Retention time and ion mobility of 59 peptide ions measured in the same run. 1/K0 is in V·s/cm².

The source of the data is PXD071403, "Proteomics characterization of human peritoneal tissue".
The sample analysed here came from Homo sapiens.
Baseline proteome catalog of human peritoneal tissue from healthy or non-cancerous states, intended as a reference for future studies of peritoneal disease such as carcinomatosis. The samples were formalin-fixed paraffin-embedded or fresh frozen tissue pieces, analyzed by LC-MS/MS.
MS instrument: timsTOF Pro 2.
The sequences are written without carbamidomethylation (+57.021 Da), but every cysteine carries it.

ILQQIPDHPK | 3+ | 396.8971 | 11.4 min | 0.688
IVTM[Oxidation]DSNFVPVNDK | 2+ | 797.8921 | 17.8 min | 1.013
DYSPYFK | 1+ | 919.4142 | 18.2 min | 1.152
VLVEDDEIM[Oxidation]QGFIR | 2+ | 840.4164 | 27.8 min | 1.037
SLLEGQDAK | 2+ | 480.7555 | 10.2 min | 0.804
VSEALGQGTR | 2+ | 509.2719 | 7.5 min | 0.804
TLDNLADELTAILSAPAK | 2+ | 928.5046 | 41.9 min | 1.098
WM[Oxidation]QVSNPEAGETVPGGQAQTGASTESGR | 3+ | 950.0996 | 16.7 min | 1.007
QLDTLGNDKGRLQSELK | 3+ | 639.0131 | 16.3 min | 0.891
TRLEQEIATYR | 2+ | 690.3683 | 17.8 min | 0.943
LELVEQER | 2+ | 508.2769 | 13.7 min | 0.856
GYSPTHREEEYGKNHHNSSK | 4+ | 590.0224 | 4.8 min | 0.808
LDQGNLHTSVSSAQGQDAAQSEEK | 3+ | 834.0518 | 11.4 min | 0.929
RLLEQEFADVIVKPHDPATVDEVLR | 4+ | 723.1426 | 31.1 min | 0.931
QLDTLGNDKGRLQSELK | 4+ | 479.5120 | 16.3 min | 0.801
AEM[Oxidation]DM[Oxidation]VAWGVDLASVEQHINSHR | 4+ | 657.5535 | 31.6 min | 0.866
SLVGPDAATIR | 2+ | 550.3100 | 16.7 min | 0.876
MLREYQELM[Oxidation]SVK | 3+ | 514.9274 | 18.5 min | 0.768
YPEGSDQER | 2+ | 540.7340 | 5.8 min | 0.833
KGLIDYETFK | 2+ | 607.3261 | 21.4 min | 0.910
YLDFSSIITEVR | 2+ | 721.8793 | 36.5 min | 0.972
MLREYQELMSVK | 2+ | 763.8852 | 24.3 min | 1.028
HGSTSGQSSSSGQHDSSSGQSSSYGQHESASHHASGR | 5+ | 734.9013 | 4.4 min | 0.950
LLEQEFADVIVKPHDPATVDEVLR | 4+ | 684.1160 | 32.3 min | 0.938
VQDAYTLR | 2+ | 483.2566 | 11.8 min | 0.810
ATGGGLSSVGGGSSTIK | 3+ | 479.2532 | 12.4 min | 0.801
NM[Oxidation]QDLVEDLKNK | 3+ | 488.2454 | 16.3 min | 0.766
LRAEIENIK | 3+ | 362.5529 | 11.8 min | 0.731
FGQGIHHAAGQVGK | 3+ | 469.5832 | 7.3 min | 0.813
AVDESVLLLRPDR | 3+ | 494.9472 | 23.6 min | 0.788
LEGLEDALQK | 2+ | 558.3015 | 21.3 min | 0.857
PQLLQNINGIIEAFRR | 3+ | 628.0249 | 39.3 min | 0.861
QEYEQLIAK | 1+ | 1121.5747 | 16.1 min | 1.085
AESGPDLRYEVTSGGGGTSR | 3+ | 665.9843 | 14.7 min | 0.855
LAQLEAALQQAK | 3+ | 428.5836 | 22.9 min | 0.755
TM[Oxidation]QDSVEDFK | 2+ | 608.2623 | 11.9 min | 0.889
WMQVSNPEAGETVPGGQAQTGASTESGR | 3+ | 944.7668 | 20.8 min | 1.014
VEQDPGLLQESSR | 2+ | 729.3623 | 14.7 min | 0.957
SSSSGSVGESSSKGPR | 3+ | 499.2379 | 4.4 min | 0.777
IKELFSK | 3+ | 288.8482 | 11.9 min | 0.664
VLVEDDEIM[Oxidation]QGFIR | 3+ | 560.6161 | 27.8 min | 0.827
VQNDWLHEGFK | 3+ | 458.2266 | 22.0 min | 0.752
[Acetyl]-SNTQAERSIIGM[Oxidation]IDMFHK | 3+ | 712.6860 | 31.9 min | 0.927
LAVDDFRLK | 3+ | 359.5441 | 22.2 min | 0.712
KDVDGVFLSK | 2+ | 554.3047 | 14.2 min | 0.872
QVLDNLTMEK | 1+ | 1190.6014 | 19.7 min | 1.469
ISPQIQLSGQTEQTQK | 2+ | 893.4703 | 15.9 min | 1.079
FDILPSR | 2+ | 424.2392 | 22.7 min | 0.759
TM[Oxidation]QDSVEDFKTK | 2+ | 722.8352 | 9.6 min | 0.950
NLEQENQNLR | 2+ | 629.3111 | 9.6 min | 0.909
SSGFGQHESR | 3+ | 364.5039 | 4.6 min | 0.688
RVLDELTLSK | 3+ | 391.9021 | 19.0 min | 0.710
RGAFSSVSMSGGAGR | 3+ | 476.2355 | 12.0 min | 0.803
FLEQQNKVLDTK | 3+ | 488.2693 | 13.7 min | 0.786
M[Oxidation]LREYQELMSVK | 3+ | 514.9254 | 21.1 min | 0.774
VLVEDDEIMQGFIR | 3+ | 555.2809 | 33.3 min | 0.827
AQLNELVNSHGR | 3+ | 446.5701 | 12.9 min | 0.740
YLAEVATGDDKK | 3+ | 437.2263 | 9.5 min | 0.767
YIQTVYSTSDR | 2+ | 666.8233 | 13.3 min | 0.932